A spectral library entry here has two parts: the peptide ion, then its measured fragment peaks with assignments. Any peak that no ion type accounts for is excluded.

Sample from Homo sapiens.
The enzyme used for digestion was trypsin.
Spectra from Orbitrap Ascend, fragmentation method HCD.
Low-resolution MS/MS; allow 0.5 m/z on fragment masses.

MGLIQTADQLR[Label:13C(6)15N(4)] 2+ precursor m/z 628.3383
<peaks>
841.46	999 <y7>
713.42	760 <y6>
302.09	511 <b3>
824.48	480 <y7-NH3>
612.40	370 <y5>
954.57	367 <y8>
189.05	321 <b2>
823.44	254 <y7-H2O>
426.20	249 <y3>
541.34	132 <y4>
387.22	126 <a4>
184.99	113 <y1>
1124.67	100 <y10>
842.46	94 <y7 isotope>
619.55	78 <parent-H2O(2+)>
284.13	76 <b3-H2O>
825.42	59 <y7-NH3 isotope>
415.19	57 <b4>
697.37	55 <b7-H2O>
515.35	51 <a5>
397.20	50 <b4-H2O>
</peaks>
Probability: 99%

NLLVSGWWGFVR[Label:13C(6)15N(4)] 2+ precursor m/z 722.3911
<peaks>
1004.51	999 <y8>
1103.59	799 <y9>
674.45	721 <y5>
341.25	489 <b3>
200.11	474 <a2>
1216.64	447 <y10>
185.09	373 <y1>
159.07	365 <immonium W>
917.53	280 <y7>
657.37	204 <y5-NH3>
770.49	200 <b7>
860.54	184 <y6>
228.16	169 <b2>
488.27	157 <y4>
211.18	152 <b2-NH3>
324.15	151 <b3-NH3>
</peaks>
Probability: 99%